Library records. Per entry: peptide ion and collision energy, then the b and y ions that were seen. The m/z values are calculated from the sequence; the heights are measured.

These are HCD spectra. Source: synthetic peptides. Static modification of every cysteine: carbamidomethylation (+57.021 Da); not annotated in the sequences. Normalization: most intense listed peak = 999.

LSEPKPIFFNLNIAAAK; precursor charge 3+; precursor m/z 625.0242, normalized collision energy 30
[147.113, 240] y1
[201.123, 380] b2
[218.150, 190] y2
[289.187, 210] y3
[330.166, 60] b3
[350.721, 60] y7(2+)
[360.224, 370] y4
[456.763, 40] b8(2+)
[473.308, 270] y5
[481.277, 70] y9(2+)
[530.297, 40] b9(2+)
[587.351, 999] y6
[643.861, 100] b11(2+)
[652.366, 110] b6
[659.880, 270] y12(2+)
[700.435, 629] y7
[723.927, 100] y13(2+)
[765.451, 400] b7
[772.453, 420] y14(2+)
[814.478, 789] y8
[828.461, 260] b15(2+)
[836.975, 150] y15(2+)
[880.491, 519] y16(2+)
[912.519, 709] b8
[961.547, 380] y9
[1059.587, 200] b9
[1108.615, 160] y10
[1173.630, 190] b10
[1318.752, 310] y12

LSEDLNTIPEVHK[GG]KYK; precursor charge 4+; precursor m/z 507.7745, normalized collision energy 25
[201.123, 20] b2
[310.176, 10] y2
[381.549, 40] y8(3+)
[445.193, 30] b4
[458.772, 30] y6(2+)
[523.293, 10] y7(2+)
[558.277, 20] b5
[571.819, 999] y8(2+)
[628.362, 40] y9(2+)
[672.320, 30] b6
[678.885, 40] y10(2+)
[680.409, 10] y4
[735.907, 10] y11(2+)
[773.368, 70] b7
[817.468, 20] y5
[916.536, 10] y6

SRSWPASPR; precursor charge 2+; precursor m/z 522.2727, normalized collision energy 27
[175.119, 270] y1
[244.140, 310] b2
[264.150, 40] y5(2+)
[272.172, 200] y2
[331.172, 120] b3
[343.174, 30] b6(2+)
[359.204, 60] y3
[386.690, 40] b7(2+)
[430.241, 40] y4
[478.757, 70] y8(2+)
[517.252, 180] b4
[527.294, 999] y5
[614.305, 40] b5
[685.342, 190] b6
[713.373, 260] y6
[772.374, 609] b7
[800.405, 699] y7
[869.426, 40] b8

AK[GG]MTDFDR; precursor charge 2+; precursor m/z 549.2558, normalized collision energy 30
[175.119, 90] y1
[290.146, 30] y2
[314.182, 130] b2
[437.214, 120] y3
[445.223, 70] b3
[513.737, 170] y7(2+)
[546.270, 10] b4
[552.241, 90] y4
[653.289, 360] y5
[661.297, 10] b5
[784.329, 999] y6

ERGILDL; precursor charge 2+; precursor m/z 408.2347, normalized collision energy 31
[132.102, 999] y1
[247.129, 263] y2
[286.151, 79] b2
[343.172, 118] b3
[456.257, 408] b4
[569.341, 355] b5
[684.367, 815] b6

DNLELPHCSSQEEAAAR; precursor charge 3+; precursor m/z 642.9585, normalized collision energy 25
[175.119, 20] y1
[230.077, 460] b2
[317.193, 30] y3
[343.161, 120] b3
[388.230, 70] y4
[472.204, 100] b4
[517.273, 100] y5
[554.738, 20] y10(2+)
[585.288, 30] b5
[623.267, 270] y11(2+)
[646.315, 120] y6
[671.794, 999] y12(2+)
[728.336, 569] y13(2+)
[774.374, 40] y7
[792.857, 729] y14(2+)
[849.399, 589] y15(2+)
[861.406, 20] y8
[948.438, 30] y9
[1108.469, 50] y10

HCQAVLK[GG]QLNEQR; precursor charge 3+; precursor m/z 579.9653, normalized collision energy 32
[175.119, 180] y1
[249.100, 100] b4(2+)
[298.097, 190] b2
[298.634, 40] b5(2+)
[303.178, 240] y2
[426.155, 140] b3
[432.220, 160] y3
[476.245, 80] b7(2+)
[497.193, 450] b4
[515.275, 160] y7(2+)
[546.263, 699] y4
[571.817, 90] y8(2+)
[596.261, 799] b5
[659.347, 809] y5
[709.345, 659] b6
[787.406, 999] y6
[951.483, 90] b7
[1029.544, 250] y7
[1142.628, 130] y8

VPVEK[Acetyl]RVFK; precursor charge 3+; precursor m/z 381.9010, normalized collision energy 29
[147.113, 176] y1
[197.128, 230] b2
[294.181, 99] y2
[360.232, 165] y5(2+)
[376.227, 154] b6(2+)
[424.753, 329] y6(2+)
[425.761, 11] b7(2+)
[474.287, 581] y7(2+)
[522.814, 999] y8(2+)
[549.351, 22] y4
[719.456, 176] y5
[751.446, 55] b6
[848.499, 505] y6
[947.567, 219] y7

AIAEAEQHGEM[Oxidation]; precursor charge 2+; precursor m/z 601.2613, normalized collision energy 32
[166.053, 220] y1
[185.128, 999] b2
[256.166, 320] b3
[295.096, 20] y2
[352.117, 50] y3
[385.208, 90] b4
[409.161, 50] y7(2+)
[489.176, 290] y4
[509.201, 110] y9(2+)
[617.235, 120] y5
[746.277, 220] y6
[817.315, 709] y7
[946.357, 320] y8
[1017.394, 719] y9
[1036.469, 50] b10

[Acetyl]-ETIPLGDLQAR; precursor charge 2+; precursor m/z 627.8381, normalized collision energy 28
[175.119, 10] y1
[273.108, 320] b2
[386.192, 70] b3
[435.246, 430] y8(2+)
[487.299, 50] y4
[491.788, 20] y9(2+)
[602.326, 10] y5
[659.347, 100] y6
[772.431, 40] y7
[869.484, 999] y8